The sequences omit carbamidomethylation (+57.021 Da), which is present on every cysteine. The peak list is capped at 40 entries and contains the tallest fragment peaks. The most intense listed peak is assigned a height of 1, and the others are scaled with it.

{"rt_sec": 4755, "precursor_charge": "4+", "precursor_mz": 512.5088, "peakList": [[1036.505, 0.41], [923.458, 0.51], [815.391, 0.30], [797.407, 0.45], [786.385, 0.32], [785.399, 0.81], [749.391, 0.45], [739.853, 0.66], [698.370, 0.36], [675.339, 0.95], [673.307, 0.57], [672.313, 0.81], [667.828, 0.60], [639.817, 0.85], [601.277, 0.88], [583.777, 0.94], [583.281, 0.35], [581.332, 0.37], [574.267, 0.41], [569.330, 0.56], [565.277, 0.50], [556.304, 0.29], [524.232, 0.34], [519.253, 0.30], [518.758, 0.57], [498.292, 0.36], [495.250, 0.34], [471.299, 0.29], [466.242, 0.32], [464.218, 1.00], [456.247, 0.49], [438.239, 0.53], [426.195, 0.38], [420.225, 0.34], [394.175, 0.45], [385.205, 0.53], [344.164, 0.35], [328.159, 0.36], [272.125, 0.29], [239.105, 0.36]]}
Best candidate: APSSLLEALENHLAHMEGK (90%)
Mods: none
Elemental formula: C88H143N25O29S
Explained intensity: 52%
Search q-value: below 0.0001
Precursor neutral mass: 2046.006 Da
Order not fixed by the main ion series: A1-L5, N11-H12, M16-K19
What each peak is: internal PSS 272.125; b5-H2O 438.239; b5 456.247; y4 464.218; internal PSSLL 498.292; y9^2 518.758; b6 569.330; y10-H2O^2 574.267; y10^2 583.281; y5 601.277; y11^2 639.817; y6 672.313; y12^2 675.339; b7 698.370; y13^2 739.853; y7 785.399; y9 1036.505

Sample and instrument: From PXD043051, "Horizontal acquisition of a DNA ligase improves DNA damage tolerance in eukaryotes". Taxonomy: Adineta vaga. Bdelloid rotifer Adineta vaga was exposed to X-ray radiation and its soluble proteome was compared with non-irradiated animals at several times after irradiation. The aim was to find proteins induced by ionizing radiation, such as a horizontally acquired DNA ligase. Sample conditions: material: whole animal soluble protein extract. Protein cleavage by trypsin. MS used: timsTOF Pro.